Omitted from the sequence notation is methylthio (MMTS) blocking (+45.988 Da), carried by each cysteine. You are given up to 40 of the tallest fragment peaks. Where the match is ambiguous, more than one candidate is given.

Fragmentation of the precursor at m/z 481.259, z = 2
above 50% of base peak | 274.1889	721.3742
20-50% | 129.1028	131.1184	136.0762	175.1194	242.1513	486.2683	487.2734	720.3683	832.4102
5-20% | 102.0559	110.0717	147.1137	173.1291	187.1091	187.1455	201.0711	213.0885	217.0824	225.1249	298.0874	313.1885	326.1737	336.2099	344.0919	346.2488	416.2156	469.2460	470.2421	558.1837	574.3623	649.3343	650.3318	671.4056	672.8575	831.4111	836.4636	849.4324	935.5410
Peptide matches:
1. IQAYPDVR, 99%
Modifications: none; Share of listed intensity explained: 38%; Protein: Thioredoxin-3, mitochondrial (TRX3, P25372); Protein's organism: Saccharomyces cerevisiae; Order taken from the database: I1-Q2, P5-D6
Annotation:
y(1): 175.1194
y(2): 274.1889
y(4): 486.2683
y(5): 649.3343
y(6): 720.3683
b(2): 242.1513
b(3): 313.1885
y(4)-NH3: 469.2460
y(7)-NH3: 831.4111
b(2)-NH3: 225.1249
immonium Y: 136.0762

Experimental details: The sample under study is from Saccharomyces cerevisiae. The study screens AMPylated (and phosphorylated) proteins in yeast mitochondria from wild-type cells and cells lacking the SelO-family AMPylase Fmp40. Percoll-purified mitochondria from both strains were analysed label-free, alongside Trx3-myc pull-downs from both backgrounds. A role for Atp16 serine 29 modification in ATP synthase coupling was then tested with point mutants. Sample conditions: material: mitochondria; method: Orbitrap Exploris 480, DDA positive mode. The peptides come from proteins digested with trypsin.